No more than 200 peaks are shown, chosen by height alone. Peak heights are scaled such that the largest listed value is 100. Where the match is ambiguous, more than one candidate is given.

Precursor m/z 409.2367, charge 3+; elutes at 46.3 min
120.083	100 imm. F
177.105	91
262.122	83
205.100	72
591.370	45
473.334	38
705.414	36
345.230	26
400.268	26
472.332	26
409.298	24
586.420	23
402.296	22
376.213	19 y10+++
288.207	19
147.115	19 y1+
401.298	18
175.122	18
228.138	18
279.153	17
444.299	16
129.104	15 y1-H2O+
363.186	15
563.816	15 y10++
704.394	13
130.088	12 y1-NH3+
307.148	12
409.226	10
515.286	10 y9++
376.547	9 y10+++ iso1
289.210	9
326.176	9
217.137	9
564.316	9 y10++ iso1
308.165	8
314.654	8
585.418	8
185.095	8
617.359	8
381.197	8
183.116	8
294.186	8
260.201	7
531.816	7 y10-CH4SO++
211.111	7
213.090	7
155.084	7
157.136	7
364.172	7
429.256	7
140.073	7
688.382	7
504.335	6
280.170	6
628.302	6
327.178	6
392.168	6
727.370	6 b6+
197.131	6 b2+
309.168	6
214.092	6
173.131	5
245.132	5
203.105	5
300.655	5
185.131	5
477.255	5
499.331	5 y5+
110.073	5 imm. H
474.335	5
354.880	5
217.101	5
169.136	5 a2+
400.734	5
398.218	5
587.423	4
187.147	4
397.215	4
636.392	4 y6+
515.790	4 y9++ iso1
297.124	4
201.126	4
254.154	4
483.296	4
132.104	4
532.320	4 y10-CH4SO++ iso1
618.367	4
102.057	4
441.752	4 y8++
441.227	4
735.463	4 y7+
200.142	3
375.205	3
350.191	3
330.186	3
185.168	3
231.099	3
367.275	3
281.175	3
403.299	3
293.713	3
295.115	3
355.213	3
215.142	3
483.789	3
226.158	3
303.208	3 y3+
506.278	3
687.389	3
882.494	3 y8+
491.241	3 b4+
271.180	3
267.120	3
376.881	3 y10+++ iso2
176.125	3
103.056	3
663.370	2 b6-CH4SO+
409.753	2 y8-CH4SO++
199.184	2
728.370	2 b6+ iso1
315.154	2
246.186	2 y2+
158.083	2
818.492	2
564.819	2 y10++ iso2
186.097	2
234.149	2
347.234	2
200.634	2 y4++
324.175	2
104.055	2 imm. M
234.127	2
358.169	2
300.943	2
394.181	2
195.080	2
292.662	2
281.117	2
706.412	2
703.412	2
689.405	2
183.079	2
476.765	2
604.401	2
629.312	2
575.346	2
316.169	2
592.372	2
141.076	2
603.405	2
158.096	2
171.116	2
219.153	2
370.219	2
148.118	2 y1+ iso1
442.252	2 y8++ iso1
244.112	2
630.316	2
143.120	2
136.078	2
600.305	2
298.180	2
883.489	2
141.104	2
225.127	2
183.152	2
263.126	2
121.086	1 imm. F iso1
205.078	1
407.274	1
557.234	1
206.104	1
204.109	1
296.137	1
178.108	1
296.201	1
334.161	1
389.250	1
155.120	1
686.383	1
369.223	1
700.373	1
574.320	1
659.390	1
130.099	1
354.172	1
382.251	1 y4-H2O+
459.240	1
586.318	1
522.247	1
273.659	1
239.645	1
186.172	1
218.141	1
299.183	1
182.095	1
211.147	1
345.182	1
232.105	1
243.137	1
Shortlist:
* VPFM[+15.9949]VHVPGVK (prob. 99%)
Molecular formula: C58H92N14O13S; Theoretical neutral mass: 1224.6689 Da; Error: +15.8 ppm; Intensity explained: 20%; Cleavages seen: 10 of 10; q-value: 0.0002; Protein: Lipoteichoic acid synthase (ltaSB, A0A1D2LX46); Protein positions: 509-519; Taxon: Brochothrix thermosphacta; Precursor neutral mass: 1224.688 Da

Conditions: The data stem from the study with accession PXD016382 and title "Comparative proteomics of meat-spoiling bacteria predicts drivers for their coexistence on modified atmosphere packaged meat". Conditions of this sample: material: bacterial cells; medium: meat simulation medium; time: exponential growth phase. Enzyme used for proteolysis: trypsin. Instrument: Q Exactive HF-X; fragmentation: HCD.